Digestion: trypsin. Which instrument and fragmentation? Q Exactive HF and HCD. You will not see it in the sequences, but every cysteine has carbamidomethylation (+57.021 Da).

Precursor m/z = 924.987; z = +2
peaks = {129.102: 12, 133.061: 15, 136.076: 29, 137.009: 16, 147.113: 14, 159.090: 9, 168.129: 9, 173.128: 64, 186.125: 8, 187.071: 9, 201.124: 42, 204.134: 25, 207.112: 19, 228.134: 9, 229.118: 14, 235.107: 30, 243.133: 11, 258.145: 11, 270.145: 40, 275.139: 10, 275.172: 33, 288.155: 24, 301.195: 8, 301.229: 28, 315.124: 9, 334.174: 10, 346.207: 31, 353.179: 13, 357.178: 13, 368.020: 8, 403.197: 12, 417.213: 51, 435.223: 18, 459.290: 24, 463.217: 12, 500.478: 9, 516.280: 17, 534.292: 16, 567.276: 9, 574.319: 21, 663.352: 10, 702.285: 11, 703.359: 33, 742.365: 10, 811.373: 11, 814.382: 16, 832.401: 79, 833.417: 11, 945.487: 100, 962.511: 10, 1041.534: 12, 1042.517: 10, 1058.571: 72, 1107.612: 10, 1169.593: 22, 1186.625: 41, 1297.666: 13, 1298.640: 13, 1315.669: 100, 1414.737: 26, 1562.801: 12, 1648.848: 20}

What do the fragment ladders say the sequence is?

The precursor, m/z 924.987 with charge state 2+, has neutral mass 1847.959 Da.

In the y series, reading runs from the C-terminus and begins at water plus a proton (19.018):
y1 147.113: +128.095 = K
y2 204.134: +57.021 = G
y3 275.172: +71.038 = A
y4 346.207: +71.035 = A
y5 459.290: +113.083 = L/I
y6 574.319: +115.029 = D
y7 703.359: +129.040 = E
y8 832.401: +129.042 = E
y9 945.487: +113.086 = L/I
y10 1058.571: +113.084 = L/I
y11 1186.625: +128.054 = Q
y12 1315.669: +129.044 = E
y13 1414.737: +99.068 = V
y15 1648.848: +234.111 = maybe A + Y, or F + S, or H + P; order not shown
Delta mass, final y ion to intact peptide (MH+): 200.12 = maybe L/I + S, or T + V; order not shown

b series, reading in from the N-terminus, initial value a proton (1.007):
b2 201.124: +200.117 = maybe L/I + S, or T + V; order not shown
b3 288.155: +87.031 = S
b4 435.223: +147.068 = F
b5 534.292: +99.069 = V

Result: {200.117}SFVEQLLEEDLAAGK, incomplete where a mass is shown. L stands for leucine or isoleucine, which have the same mass.

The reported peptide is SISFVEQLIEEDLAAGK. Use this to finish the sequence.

The gap of 200.117 is SI, calculated 200.116.
Its calculated mass is 1847.952 Da, and the precursor gives 1847.959.

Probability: 0.99
Fragment assignments: 147.11 (y1) | 204.13 (y2) | 275.17 (y3) | 346.21 (y4) | 459.29 (y5) | 574.32 (y6) | 703.36 (y7) | 832.40 (y8) | 945.49 (y9) | 1058.57 (y10) | 1186.63 (y11) | 1315.67 (y12) | 1414.74 (y13) | 1648.85 (y15) | 201.12 (b2) | 288.16 (b3) | 435.22 (b4) | 534.29 (b5) | 129.10 (y1-H2O) | 186.13 (y2-H2O) | 258.15 (y3-NH3) | 814.38 (y8-H2O) | 1041.53 (y10-NH3) | 1169.59 (y11-NH3) | 1297.67 (y12-H2O) | 1298.64 (y12-NH3) | 270.15 (b3-H2O) | 417.21 (b4-H2O) | 516.28 (b5-H2O) | 173.13 (a2) | 207.11 (internal SF-CO) | 229.12 (internal VE) | 235.11 (internal SF) | 243.13 (internal IE) | 334.17 (internal SFV) | 357.18 (internal VEQ) | 463.22 (internal SFVE)